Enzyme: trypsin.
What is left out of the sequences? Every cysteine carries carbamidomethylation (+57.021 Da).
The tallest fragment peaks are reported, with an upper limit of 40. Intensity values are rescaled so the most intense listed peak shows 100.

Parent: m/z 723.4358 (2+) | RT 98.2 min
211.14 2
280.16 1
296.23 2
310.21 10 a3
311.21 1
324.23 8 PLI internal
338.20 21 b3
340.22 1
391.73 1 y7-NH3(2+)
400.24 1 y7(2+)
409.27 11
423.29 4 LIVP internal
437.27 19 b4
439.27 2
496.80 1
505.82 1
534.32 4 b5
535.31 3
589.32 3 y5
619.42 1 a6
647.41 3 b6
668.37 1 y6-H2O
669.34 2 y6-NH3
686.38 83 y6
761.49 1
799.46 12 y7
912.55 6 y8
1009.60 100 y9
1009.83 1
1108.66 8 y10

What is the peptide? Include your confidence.
(pyro)-QLIVPLIPSIVDR (confidence 99%)

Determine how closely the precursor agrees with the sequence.
Since the calculated m/z is 723.4400, the error works out to -5.7 ppm.

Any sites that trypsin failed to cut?
Missed sites: 0.